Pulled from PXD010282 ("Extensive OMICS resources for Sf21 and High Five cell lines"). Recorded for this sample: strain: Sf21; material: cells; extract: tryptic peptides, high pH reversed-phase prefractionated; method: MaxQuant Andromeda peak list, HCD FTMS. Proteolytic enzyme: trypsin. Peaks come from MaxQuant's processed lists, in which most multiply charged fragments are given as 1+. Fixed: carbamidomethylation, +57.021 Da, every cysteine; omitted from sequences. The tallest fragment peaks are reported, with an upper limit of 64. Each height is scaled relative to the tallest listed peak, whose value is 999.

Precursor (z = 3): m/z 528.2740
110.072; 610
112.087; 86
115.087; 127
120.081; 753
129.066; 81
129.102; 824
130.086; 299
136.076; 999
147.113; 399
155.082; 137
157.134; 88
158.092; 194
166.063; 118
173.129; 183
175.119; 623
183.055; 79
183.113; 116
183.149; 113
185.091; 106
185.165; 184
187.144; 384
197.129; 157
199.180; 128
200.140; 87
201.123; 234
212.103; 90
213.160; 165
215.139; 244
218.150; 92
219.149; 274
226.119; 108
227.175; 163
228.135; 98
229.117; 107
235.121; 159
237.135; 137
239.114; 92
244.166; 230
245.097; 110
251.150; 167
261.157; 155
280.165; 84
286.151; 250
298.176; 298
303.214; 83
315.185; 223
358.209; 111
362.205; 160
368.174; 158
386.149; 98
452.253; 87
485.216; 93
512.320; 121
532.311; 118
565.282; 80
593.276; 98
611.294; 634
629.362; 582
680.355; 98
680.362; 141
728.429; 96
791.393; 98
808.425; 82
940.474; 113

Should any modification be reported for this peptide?
Yes, the following: oxidation on M4 and oxidation on M7.

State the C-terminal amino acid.
Lysine, K.

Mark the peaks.
110.072  imm. H
129.102  y1-H2O
130.086  y1-NH3
147.113  y1
237.135  b2
261.157  y3
315.185  y7++
362.205  y4
532.311  y6
611.294  b5
629.362  y7
728.429  y8
791.393  b7-CH4SO

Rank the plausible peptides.
#1 VHLM(ox)NPM(ox)VPGLTGGK, probability 0.99

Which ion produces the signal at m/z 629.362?
What appears at m/z 629.362 is y7, namely the last 7 residues (PGLTGGK), charge 1+.